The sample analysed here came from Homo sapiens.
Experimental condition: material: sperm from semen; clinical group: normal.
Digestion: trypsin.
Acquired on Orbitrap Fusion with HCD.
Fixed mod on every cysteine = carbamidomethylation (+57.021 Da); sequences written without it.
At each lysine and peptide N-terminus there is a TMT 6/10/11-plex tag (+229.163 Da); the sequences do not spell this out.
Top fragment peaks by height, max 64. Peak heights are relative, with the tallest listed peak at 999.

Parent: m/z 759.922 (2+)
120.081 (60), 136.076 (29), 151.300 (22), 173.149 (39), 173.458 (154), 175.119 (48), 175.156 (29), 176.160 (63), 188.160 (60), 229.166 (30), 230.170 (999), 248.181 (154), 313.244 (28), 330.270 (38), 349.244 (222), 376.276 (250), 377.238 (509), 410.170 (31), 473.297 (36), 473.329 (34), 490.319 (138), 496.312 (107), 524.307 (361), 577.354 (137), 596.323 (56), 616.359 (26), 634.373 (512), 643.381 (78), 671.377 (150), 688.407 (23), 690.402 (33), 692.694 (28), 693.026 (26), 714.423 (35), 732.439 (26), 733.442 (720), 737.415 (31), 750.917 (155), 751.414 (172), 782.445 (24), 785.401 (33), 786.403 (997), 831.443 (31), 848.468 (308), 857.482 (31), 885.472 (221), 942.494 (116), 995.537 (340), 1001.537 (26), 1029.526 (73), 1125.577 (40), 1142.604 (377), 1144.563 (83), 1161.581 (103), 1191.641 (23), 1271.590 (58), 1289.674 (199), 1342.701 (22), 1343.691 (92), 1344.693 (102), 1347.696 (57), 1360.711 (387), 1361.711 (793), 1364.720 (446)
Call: FFFDVGSNK, very strong, 99%
PTMs: only the fixed ones
Calculated monoisotopic mass: 1517.8284 Da
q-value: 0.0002
Protein: Transcriptional activator protein Pur-alpha (PURA, Q00577)
Taxon: Homo sapiens
Measured neutral mass: 1517.829 Da
Residues the ladder does not order: none
Annotated peaks: 376.276 [y1]; 490.319 [y2]; 577.354 [y3]; 634.373 [y4]; 733.442 [y5]; 848.468 [y6]; 995.537 [y7]; 1142.604 [y8]; 377.238 [b1]; 524.307 [b2]; 671.377 [b3]; 786.403 [b4]; 885.472 [b5]; 942.494 [b6]; 1029.526 [b7]; 473.297 [y2-NH3]; 616.359 [y4-H2O]; 831.443 [y6-NH3]; 349.244 [a1]; 496.312 [a2]; 643.381 [a3]; 857.482 [a5]; 1001.537 [a7]; 750.917 [precursor-H2O++]; 751.414 [precursor-NH3++]; 410.170 [FFD internal]; 120.081 [F immonium]; 230.170 [intact tag]